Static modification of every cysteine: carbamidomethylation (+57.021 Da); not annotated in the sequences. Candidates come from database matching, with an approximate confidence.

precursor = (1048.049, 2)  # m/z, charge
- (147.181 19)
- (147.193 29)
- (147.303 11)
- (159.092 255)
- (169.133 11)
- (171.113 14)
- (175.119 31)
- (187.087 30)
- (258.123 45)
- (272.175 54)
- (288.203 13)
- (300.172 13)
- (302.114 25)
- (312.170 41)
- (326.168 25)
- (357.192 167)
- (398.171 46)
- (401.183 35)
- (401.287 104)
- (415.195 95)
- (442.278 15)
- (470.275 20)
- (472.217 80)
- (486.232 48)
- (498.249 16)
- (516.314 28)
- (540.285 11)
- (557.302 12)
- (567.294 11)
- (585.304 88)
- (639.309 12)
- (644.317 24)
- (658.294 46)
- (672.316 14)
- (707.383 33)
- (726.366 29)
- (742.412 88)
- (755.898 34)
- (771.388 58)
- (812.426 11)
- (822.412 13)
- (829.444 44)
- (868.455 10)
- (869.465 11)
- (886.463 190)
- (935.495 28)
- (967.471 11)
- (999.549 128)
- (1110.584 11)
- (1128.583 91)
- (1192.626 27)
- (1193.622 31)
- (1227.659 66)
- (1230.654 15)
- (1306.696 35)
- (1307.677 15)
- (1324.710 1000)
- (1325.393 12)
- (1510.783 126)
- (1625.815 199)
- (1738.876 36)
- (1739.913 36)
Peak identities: 175.119 [y(1) +R]; 288.203 [y(2) +L]; 401.287 [y(3) +L]; 516.314 [y(4) +D]; 742.412 [y(6) +PE]; 829.444 [y(7) +S]; 886.463 [y(8) +G]; 999.549 [y(9) +L]; 1128.583 [y(10) +E]; 1227.659 [y(11) +V]; 1324.710 [y(12) +P]; 1510.783 [y(13) +W]; 755.898 [y(13)^2]; 1625.815 [y(14) +D]; 171.113 [b(2) +VA]; 357.192 [b(3) +W]; 470.275 [b(4) +I]; 585.304 [b(5) +D]; 771.388 [b(6) +W]; 868.455 [y(8)-18]; 1110.584 [y(10)-18]; 1306.696 [y(12)-18]; 1307.677 [y(12)-17]; 567.294 [b(5)-18]; 442.278 [a(4)]; 258.123 [internal-AW]; 272.175 [internal-WI-28]; 300.172 [internal-WI]; 302.114 [internal-DW]; 326.168 [internal-PVE]; 415.195 [internal-WID]; 486.232 [internal-AWID]; 159.092 [W immonium]
Peptide call: VAWIDWPVELGSPEDLLR
Confidence: 0.99
Matched intensity: 81%
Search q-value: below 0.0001
Protein match: Shikimate synthase (B9G79_02040, A0A1Z3N4N3)
Protein positions: 255-272
Stretches of unproven order: V1-A2, P13-E14

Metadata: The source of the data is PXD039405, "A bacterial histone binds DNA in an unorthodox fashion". Conditions of this sample: organism: Bdellovibrio bacteriovorus; material: cells; extract: whole cell extract; method: Q Exactive, HCD, 120 min gradient. Peptides were produced with trypsin as the protease. Fragment ions were generated by HCD.